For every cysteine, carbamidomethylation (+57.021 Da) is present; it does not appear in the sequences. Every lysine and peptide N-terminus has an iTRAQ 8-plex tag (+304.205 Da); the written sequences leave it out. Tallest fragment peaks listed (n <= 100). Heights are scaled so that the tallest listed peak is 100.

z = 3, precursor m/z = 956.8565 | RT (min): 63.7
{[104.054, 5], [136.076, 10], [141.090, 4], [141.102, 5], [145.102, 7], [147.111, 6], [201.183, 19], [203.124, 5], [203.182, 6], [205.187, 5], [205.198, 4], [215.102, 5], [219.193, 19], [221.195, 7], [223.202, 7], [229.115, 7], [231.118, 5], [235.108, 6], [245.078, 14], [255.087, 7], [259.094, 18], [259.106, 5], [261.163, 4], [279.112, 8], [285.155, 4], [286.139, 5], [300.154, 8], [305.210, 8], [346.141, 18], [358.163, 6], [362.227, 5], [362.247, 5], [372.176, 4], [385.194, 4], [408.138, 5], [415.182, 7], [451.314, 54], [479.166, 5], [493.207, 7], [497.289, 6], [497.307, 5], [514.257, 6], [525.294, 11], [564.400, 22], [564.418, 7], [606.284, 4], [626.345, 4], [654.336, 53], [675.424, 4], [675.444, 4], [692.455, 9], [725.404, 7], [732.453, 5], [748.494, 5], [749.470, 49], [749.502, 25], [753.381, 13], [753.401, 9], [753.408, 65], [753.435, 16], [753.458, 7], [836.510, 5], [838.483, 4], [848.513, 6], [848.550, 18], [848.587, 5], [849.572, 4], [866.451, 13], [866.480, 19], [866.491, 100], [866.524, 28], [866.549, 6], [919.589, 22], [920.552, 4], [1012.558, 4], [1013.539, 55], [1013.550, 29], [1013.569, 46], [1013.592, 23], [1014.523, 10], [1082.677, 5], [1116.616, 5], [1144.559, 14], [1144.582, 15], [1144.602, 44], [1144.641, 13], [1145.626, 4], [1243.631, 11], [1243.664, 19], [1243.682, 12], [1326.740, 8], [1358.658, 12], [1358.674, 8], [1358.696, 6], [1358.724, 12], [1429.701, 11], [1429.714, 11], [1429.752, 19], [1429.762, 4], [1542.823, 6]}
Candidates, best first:
- GYEVLFMVDAIDEYAVGQLK | near certain, 99%
Intensity explained: 52% | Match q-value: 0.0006 | Neutral mass: 2867.548 Da | Stretches of unproven order: G1-Y2, D12-Y14
Interpreted peaks:
104.054,imm. M
136.076,imm. Y
215.102,internal VD
231.118,internal MV
235.108,internal YA
245.078,internal DE
285.155,internal VGQ
286.139,internal VDA
300.154,internal DAI
305.210,tag ion
346.141,internal MVD
358.163,internal IDE
408.138,internal DEY
415.182,internal DAID
451.314,y1+
497.307,a2+
525.294,b2+
564.400,y2+
626.345,a3+
654.336,b3+
675.444,y3-NH3+
692.455,y3+
732.453,y4-NH3+
749.470,y4+
753.408,b4+
848.550,y5+
866.491,b5+
919.589,y6+
1013.569,b6+
1144.602,b7+
1243.664,b8+
1326.740,y9+
1358.696,b9+
1429.752,b10+
1542.823,b11+

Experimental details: The sample originates from Arachis hypogaea. Sample details: run type: fraction series; material: shell; extract: high-pH reversed-phase peptide fraction; itraq channels: mixed treatment conditions. Enzymatic digestion was performed using trypsin. The data come from TripleTOF 5600.